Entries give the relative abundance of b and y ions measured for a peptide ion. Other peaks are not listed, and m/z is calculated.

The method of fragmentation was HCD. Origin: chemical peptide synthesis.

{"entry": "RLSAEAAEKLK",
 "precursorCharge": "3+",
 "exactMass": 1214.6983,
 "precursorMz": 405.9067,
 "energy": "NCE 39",
 "mz": [147.113,260.197,270.192,294.689,357.224,388.292,428.262,517.334,530.306,557.304,588.372,628.341,659.409],
 "intensity": [37,29,19,6,44,19,100,21,10,90,21,25,14],
 "assignment": ["y1","y2","b2","y5++","b3","y3","b4","y4","y10++","b5","y5","b6","y6"]}

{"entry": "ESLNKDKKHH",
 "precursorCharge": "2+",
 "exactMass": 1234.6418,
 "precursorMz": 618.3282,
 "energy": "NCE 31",
 "mz": [156.077,217.082,293.136,453.749,510.291,540.793,553.807,664.353,687.331,906.490,943.521,1080.580],
 "intensity": [100,7,15,9,14,18,13,9,13,10,20,18],
 "assignment": ["y1","b2","y2","y7++","y8++","b9++","y9++","y5","b6","y7","b8","b9"]}

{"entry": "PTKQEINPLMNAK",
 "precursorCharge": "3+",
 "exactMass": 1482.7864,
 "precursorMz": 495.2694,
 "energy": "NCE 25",
 "mz": [147.113,199.108,228.134,292.656,327.203,332.193,337.189,349.198,394.210,406.219,454.745,463.233,511.287,576.317,576.808,584.304,633.829,643.350,673.370,693.874,697.388,787.413,811.431,900.497,1029.540,1157.598],
 "intensity": [8,3,2,3,2,4,50,16,8,21,11,24,4,14,3,9,3,12,100,19,12,24,13,2,1,2],
 "assignment": ["y1","b2","b4++","b5++","b3","y3","y6++","b6++","y7++","b7++","b8++","y4","b9++","y5","b10++","b5","b11++","y11++","y6","y12++","b6","y7","b7","y8","y9","y10"]}

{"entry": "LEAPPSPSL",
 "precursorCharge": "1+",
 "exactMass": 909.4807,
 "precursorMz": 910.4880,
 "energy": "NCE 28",
 "mz": [314.171,316.187,411.224,500.271,595.309,597.324,668.361,779.393],
 "intensity": [2,5,2,4,10,100,16,1],
 "assignment": ["b3","y3","b4","y5","b6","y6","y7","b8"]}

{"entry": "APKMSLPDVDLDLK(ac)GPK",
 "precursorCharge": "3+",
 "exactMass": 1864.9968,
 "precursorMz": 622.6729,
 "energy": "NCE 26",
 "mz": [147.113,169.097,244.166,297.192,301.187,363.204,406.747,420.718,428.233,464.261,470.252,471.293,513.795,515.265,527.766,584.377,619.835,628.349,641.821,699.404,783.416,812.488,840.428,849.461,897.987,927.515,939.497,1026.583,1054.524,1141.610,1238.663,1282.635],
 "intensity": [3,4,7,4,41,4,13,28,5,6,11,22,7,6,34,27,55,79,8,100,3,49,53,4,3,98,11,14,28,11,3,2],
 "assignment": ["y1","b2","y2","b3","y3","b7++","y7++","b8++","b4","y8++","b9++","y4","y9++","b5","b10++","y5","y11++","b6","b12++","y6","b14++","y7","b8","y15++","y16++","y8","b9","y9","b10","y10","y11","b12"]}

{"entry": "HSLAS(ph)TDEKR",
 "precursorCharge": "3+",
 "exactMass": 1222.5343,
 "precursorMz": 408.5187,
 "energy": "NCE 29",
 "mz": [152.111,175.119,216.632,225.098,274.145,303.214,324.669,338.182,409.219,432.257,547.283,648.331],
 "intensity": [9,56,80,68,19,67,8,42,100,72,89,8],
 "assignment": ["y2++","y1","y3++","b2","y4++","y2","y5++","b3","b4","y3","y4","y5"]}